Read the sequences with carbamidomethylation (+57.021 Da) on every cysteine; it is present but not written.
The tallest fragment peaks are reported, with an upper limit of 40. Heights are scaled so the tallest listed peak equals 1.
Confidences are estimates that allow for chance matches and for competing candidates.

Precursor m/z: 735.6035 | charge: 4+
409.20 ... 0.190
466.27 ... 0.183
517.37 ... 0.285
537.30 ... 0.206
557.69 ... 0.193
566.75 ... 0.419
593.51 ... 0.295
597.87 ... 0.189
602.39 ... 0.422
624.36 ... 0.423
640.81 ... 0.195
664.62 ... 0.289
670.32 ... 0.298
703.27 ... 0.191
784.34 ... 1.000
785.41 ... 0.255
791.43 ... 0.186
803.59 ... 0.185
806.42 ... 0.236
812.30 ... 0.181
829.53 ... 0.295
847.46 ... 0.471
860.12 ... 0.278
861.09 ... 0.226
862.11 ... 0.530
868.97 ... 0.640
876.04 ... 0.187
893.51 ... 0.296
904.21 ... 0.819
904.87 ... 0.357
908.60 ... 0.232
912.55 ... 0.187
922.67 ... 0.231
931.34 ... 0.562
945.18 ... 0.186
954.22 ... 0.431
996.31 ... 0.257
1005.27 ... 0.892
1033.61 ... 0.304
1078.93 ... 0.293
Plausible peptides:
1. LTPHIDNLEVAN[+0.9840]SFAVTNAFCSQFSR | 95%
Chemical formula: C129H195N35O42S
Calculated monoisotopic mass: 2938.3920 Da
Intensity explained: 65%
Neutral mass: 2938.385 Da
Order not shown by the fragments: L1-N7, L8-E9, N12-S13, F14-A15, N18-A19, F24-R26
What each peak is:
y3 +FSR	409.20
y4 +Q	537.30
y5 +S	624.36
y6 +C	784.34
y7 +F	931.34
y7(2+)	466.27
y15(2+)	868.97
y16(2+) +A	904.87
y17(2+) +V	954.22
b7	791.43
b9 +LE	1033.61
b9(2+)	517.37
b10(2+) +V	566.75
b11(2+) +A	602.39
b13(2+) +N[+0.9840]S	703.27
b15(2+) +FA	812.30
b16(2+) +V	862.11
b17(2+) +T	912.55
b19(2+) +NA	1005.27
b20(2+) +F	1078.93
y15-H2O(2+)	860.12
y17-H2O(2+)	945.18
b15-H2O(2+)	803.59
y6 M+1	785.41

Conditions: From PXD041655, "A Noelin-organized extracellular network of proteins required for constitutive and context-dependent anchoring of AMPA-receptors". Species in the dataset: Mus musculus and Rattus norvegicus. Protease for the digest: trypsin. Spectra were acquired by CID fragmentation. Expect fragment mass errors of up to 0.5 m/z.